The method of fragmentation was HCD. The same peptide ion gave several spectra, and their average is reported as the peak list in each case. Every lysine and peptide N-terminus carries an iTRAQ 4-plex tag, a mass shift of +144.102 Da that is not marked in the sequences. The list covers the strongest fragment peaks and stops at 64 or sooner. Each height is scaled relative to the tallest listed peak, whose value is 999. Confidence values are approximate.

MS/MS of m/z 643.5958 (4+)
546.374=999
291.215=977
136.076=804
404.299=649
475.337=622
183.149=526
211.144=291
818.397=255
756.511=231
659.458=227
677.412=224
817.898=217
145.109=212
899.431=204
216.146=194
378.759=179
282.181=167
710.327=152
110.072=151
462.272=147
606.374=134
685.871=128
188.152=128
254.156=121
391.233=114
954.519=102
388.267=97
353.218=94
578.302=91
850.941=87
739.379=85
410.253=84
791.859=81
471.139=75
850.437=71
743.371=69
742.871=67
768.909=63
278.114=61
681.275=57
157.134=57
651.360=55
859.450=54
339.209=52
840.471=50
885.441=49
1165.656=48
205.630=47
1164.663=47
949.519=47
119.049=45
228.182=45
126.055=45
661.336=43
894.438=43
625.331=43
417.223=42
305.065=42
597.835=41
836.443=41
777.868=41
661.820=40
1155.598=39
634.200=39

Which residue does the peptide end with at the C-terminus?
Lysine, symbol K.

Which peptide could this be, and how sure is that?
APPPVAYNPIHS[+79.9663]PSYPLAAIK [high]; else APPPVAYNPIHSPS[+79.9663]YPLAAIK [very low]
The doubt is over which residue is modified.

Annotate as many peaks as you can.
291.215  y(1) +K
404.299  y(2) +I
475.337  y(3) +A
546.374  y(4) +A
659.458  y(5) +L
756.511  y(6) +P
378.759  y(6)++
216.146  b(1) +A
410.253  b(3) +PP
606.374  b(5) +PV
677.412  b(6) +A
840.471  b(7) +Y
954.519  b(8) +N
1164.663  b(10) +PI
651.360  b(11)++ +H
685.871  b(12)-H3PO4++
817.898  b(14)-H2O++
818.397  b(14)-NH3++
859.450  b(15)-H3PO4++
899.431  b(15)-H2O++
188.152  a(1)
183.149  internal PI-CO
211.144  internal PI
278.114  internal YN
282.181  internal PLA
305.065  internal HS[+79.9663]
353.218  internal PLAA
391.233  internal PPPV
462.272  internal PPPVA
625.331  internal PPPVAY
110.072  immonium H
136.076  immonium Y
145.109  intact tag
1165.656  b(10) 13C